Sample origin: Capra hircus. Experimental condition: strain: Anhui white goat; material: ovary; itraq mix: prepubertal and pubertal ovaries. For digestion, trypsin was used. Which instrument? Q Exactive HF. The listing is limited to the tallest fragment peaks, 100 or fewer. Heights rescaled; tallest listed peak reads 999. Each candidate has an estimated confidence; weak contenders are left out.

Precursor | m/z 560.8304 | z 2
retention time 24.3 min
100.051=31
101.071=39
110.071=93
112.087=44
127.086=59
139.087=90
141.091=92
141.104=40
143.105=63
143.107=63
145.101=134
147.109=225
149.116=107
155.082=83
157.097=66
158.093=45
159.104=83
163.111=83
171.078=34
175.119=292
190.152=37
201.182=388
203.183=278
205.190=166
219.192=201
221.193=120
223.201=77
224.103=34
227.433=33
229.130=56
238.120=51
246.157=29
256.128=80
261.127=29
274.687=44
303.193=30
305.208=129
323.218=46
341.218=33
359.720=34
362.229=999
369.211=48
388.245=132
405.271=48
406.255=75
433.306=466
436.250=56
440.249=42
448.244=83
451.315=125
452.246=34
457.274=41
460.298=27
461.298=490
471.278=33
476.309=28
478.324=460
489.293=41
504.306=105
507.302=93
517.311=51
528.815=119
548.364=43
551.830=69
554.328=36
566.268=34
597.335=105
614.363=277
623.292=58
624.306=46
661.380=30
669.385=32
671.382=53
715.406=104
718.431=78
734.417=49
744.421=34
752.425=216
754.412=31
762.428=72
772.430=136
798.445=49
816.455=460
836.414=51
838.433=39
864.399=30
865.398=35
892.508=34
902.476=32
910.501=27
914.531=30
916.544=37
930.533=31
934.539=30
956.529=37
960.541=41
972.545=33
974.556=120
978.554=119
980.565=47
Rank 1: [+304.2054]-TTPGTLAR
Estimated confidence: 90%
Formula: C41[13C]7H85N14[15N]O15 | Monoisotopic mass: 1119.6555 Da | Precursor mass error: -8.2 ppm | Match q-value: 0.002 | Neutral mass: 1119.646 Da | Stretches of unproven order: none
Fragment assignments: y1 at 175.12, y2 at 246.16, y5 at 517.31, y6 at 614.36, y7 at 715.41, b1 at 406.26, b2 at 507.30, b4 at 661.38, b5 at 762.43, y1-NH3 at 158.09, y2-NH3 at 229.13, y6-NH3 at 597.34, b2-H2O at 489.29, b5-H2O at 744.42, precursor-H2O²⁺ at 551.83, immonium R-NH3 at 112.09